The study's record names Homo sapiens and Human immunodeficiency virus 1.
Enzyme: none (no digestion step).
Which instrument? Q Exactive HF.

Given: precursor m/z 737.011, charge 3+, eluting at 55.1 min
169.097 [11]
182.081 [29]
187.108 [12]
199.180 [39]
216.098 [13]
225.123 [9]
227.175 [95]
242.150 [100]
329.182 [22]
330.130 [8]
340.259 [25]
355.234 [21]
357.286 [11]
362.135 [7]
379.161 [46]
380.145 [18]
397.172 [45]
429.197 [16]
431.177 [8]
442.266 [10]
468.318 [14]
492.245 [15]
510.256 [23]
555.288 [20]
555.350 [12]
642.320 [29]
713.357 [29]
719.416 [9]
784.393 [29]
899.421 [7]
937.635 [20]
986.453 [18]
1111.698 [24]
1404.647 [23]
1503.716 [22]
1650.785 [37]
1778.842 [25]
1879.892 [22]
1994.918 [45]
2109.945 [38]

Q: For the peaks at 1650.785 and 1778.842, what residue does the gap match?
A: The step is 128.057; glutamine (Q) has residue mass 128.059 and matches it.

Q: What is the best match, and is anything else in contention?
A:
  VDDTQFVRFDSDAASPRGEP: high

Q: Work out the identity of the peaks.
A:
1994.92: y(18)
2109.95: y(19)
1650.79: y(15)
642.32: y(6)
713.36: y(7)
784.39: y(8)
1778.84: y(16)
1404.65: y(13)
1503.72: y(14)
1879.89: y(17)
555.29: y(5)
986.45: y(10)
187.11: a(2)
330.13: b(3)
431.18: b(4)
899.42: y(9)

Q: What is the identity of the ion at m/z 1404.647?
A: m/z 1404.647 represents y(13), namely the last 13 residues (RFDSDAASPRGEP), charge 1+.